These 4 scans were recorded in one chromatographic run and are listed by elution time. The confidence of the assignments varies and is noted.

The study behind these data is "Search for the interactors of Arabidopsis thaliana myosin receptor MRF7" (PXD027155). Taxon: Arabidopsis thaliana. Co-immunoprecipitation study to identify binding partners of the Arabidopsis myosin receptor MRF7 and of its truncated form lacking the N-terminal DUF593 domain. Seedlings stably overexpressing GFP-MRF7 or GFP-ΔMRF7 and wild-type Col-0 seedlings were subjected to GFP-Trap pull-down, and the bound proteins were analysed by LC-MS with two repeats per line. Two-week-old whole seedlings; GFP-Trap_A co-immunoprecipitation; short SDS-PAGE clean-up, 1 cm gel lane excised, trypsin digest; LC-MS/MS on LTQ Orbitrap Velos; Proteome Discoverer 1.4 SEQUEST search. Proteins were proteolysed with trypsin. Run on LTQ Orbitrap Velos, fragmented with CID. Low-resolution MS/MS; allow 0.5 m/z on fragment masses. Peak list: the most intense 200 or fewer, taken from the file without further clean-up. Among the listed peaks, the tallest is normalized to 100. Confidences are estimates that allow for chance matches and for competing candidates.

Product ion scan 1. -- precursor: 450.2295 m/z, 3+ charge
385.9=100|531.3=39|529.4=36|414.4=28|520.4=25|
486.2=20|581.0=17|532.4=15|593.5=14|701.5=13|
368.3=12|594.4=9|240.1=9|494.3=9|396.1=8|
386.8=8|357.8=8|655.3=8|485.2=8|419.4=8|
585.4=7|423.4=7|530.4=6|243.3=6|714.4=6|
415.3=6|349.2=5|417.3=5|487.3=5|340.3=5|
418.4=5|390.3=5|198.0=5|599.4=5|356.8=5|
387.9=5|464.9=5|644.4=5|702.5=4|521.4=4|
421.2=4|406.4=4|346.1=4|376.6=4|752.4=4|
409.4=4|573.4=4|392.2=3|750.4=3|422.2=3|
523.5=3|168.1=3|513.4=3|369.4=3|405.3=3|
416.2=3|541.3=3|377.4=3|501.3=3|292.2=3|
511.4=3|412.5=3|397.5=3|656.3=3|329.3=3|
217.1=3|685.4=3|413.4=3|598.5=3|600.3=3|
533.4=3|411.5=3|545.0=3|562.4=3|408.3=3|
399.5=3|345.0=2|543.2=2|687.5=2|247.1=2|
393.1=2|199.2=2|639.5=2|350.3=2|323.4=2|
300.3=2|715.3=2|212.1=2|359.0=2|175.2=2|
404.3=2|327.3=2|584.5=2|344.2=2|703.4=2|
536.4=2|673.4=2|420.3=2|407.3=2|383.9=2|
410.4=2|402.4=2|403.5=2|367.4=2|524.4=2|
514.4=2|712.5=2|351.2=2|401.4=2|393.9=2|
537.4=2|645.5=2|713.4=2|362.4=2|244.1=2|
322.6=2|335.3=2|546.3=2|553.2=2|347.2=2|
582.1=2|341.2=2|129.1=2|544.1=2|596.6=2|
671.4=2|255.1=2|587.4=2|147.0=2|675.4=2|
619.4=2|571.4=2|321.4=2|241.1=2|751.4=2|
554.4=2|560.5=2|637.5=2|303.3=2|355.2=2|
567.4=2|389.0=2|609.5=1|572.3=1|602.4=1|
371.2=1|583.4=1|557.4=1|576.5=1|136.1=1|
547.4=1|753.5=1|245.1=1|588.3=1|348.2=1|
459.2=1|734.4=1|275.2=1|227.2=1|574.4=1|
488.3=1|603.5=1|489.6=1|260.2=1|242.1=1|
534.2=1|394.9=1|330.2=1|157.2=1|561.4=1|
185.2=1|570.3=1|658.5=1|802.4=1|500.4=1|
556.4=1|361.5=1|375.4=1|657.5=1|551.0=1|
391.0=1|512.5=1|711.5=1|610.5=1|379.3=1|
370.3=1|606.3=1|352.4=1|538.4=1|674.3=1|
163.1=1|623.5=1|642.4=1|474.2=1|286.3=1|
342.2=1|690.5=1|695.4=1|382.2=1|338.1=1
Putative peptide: YKESELIHC[Carbamidomethyl]R[Methyl] - 90%
Matched peaks: 292.2 -> b2 | 349.2 -> y2 | 396.1 -> y9^3 | 486.2 -> y3 | 487.3 -> y3 isotope | 520.4 -> y8-18^2 | 529.4 -> y8^2 | 581.0 -> b9^2 | 593.5 -> y9^2 | 599.4 -> y4 | 750.4 -> b6 | 751.4 -> b6 isotope

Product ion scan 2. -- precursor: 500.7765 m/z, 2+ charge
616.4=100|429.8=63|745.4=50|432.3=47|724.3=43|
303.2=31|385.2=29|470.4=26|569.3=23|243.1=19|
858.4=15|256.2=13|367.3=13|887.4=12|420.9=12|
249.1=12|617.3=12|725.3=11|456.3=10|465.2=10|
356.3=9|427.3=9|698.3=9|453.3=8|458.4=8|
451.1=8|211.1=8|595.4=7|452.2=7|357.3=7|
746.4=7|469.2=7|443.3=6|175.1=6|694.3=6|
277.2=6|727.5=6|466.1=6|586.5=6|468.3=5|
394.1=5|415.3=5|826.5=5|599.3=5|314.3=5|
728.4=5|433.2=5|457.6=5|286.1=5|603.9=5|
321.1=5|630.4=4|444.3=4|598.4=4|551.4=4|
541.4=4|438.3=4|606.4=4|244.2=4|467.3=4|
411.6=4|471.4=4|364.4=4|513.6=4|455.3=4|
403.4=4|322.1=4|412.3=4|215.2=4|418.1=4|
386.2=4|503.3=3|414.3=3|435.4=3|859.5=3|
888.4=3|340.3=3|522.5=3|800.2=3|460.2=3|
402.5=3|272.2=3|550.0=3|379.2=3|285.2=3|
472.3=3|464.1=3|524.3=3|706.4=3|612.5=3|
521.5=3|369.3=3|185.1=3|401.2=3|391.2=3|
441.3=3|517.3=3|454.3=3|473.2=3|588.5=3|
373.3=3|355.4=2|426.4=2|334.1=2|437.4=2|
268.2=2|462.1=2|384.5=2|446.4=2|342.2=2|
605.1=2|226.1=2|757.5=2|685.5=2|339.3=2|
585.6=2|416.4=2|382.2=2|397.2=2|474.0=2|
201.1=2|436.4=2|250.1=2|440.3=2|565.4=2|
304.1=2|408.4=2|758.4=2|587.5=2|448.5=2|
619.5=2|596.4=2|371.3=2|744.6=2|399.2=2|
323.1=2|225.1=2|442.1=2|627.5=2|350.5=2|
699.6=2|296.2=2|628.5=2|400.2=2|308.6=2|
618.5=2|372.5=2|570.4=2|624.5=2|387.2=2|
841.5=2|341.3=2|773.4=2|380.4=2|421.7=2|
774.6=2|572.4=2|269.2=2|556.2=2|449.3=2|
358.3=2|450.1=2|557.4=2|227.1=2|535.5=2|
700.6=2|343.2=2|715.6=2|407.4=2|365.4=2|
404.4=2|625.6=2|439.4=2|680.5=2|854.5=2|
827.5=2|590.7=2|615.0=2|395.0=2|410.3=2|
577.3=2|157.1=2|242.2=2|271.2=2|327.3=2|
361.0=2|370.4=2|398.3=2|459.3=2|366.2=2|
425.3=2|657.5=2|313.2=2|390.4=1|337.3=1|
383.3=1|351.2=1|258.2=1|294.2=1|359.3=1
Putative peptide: unknown

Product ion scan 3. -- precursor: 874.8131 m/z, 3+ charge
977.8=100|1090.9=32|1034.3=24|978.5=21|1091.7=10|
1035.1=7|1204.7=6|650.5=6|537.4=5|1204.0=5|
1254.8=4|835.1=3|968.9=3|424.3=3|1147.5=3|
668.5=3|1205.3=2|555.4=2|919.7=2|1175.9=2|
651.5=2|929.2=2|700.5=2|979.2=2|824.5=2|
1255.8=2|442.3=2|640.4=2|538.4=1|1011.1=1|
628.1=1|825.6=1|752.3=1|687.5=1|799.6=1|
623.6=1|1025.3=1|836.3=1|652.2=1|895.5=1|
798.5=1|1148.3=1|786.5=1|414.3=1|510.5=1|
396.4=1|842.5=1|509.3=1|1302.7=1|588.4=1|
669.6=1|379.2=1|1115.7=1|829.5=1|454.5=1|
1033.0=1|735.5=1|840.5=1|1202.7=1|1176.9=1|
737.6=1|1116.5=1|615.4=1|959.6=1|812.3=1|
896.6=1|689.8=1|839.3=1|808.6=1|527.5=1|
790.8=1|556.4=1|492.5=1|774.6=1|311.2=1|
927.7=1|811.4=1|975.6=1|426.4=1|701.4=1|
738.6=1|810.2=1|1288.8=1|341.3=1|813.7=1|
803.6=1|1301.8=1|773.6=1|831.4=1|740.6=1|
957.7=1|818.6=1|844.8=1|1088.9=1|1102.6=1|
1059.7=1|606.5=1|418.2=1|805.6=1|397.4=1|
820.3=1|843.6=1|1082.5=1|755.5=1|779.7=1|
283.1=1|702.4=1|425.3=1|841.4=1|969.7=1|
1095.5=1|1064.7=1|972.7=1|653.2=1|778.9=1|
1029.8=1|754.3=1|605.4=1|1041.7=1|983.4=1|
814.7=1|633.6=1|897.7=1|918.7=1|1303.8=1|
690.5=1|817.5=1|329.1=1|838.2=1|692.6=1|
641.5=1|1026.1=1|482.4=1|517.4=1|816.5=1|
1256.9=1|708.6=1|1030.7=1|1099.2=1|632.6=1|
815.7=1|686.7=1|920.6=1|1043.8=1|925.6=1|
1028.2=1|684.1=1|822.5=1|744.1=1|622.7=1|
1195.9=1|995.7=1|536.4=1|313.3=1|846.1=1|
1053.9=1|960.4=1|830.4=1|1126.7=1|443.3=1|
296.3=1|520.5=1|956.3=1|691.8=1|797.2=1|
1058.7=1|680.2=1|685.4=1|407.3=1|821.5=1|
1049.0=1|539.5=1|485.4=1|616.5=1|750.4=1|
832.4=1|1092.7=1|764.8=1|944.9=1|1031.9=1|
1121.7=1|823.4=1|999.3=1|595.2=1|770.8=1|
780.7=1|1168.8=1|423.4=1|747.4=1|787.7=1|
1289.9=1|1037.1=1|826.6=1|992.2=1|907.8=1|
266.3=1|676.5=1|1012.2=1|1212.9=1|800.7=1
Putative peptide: TLGGILLPSTAQSKPQ[Deamidated]GGEVVAVGEGR - 40%; or TLGGILLPSTAQ[Deamidated]SKPQGGEVVAVGEGR - 40%
Matched peaks (top candidate): 424.3 -> b5-18 | 425.3 -> b5-18 isotope | 537.4 -> b6-18 | 538.4 -> b6-18 isotope | 555.4 -> b6 | 556.4 -> b6 isotope | 650.5 -> b7-18 | 651.5 -> b7-18 isotope | 668.5 -> b7 | 669.6 -> b7 isotope | 977.8 -> y20^2 | 1034.3 -> y21^2 | 1090.9 -> y22^2 | 1147.5 -> y23^2 | 1175.9 -> y24^2 | 1204.7 -> y25^2

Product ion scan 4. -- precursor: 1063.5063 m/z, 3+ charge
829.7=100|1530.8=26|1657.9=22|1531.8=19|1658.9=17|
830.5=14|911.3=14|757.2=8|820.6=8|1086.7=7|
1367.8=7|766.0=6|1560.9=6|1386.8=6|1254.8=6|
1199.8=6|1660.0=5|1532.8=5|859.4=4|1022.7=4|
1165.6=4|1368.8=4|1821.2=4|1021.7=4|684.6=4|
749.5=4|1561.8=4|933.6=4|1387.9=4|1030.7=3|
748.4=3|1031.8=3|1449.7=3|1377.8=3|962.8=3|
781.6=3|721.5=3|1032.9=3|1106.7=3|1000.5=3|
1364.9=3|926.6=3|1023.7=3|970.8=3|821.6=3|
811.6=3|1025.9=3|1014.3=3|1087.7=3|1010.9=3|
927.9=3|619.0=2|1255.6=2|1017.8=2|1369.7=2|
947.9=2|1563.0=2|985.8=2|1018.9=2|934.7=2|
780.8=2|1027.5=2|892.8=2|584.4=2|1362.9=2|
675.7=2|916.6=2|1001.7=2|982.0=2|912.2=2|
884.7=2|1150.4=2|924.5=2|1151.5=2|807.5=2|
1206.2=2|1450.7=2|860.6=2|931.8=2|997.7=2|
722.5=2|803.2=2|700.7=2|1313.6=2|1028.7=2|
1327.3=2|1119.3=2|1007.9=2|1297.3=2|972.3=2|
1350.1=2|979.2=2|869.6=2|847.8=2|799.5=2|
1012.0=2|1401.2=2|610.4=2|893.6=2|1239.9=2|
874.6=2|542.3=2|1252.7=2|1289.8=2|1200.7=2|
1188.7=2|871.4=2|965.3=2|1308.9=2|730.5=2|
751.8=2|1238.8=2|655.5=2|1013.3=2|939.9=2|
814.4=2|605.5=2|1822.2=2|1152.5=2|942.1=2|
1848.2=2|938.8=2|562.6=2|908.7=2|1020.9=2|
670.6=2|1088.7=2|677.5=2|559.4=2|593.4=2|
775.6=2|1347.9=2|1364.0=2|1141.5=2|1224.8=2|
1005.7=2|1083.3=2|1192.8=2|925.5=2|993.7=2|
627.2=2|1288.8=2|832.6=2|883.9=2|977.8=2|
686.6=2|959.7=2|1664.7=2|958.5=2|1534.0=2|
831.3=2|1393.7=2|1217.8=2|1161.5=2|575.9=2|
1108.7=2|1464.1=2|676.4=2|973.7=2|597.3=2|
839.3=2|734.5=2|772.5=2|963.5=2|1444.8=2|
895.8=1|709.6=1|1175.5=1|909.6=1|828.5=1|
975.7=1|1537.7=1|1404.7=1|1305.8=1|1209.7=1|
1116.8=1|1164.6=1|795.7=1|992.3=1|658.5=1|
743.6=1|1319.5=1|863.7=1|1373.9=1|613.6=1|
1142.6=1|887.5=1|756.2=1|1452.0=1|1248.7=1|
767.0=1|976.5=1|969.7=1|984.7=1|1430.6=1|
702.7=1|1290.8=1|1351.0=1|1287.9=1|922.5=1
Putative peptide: SPHIGNYDQ[Deamidated]ELLYPPSSTSEISTETFFK - 20%; or SPHIGN[Deamidated]YDQELLYPPSSTSEISTETFFK - 20%
Matched peaks (top candidate): 829.7 -> y15^2 | 859.4 -> y7 | 860.6 -> y7 isotope | 884.7 -> b8 | 911.3 -> y16^2 | 1377.8 -> y24^2 | 1560.9 -> y14 | 1561.8 -> y14 isotope | 1657.9 -> y15 | 1658.9 -> y15 isotope